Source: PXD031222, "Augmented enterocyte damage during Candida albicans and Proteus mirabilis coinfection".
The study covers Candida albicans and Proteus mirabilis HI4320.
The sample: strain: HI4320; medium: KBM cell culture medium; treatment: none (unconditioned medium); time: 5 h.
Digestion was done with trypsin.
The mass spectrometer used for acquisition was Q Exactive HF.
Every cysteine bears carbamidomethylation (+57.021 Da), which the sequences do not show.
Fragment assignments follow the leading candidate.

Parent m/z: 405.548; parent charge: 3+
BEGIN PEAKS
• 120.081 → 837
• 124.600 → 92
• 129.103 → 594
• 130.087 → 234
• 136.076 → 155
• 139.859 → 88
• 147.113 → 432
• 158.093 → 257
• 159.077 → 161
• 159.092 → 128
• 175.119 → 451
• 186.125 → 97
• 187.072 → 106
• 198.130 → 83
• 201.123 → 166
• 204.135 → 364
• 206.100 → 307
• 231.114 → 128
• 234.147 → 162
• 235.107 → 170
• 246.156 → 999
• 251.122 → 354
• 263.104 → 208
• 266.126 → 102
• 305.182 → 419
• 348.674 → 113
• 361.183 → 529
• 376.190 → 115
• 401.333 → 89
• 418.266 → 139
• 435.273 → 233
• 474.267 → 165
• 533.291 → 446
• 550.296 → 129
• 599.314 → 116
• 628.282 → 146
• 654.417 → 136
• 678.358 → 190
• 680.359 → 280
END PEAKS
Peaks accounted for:
* 175.119 = y1 +R
* 246.156 = y2 +A
* 361.183 = y3 +D
* 474.267 = y4 +L
* 266.126 = b3 +AGH
* 628.282 = b6 +TFN
* 158.093 = y1-NH3
* 120.081 = Imm-F
ID: AGHTFNLLDAR (confidence 0.99)
Modified residues: none
Monoisotopic mass: 1213.6204 Da
Cleavages seen: 6 of 10
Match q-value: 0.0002
From protein: Glycine--tRNA ligase alpha subunit (glyQ, B4EZ94)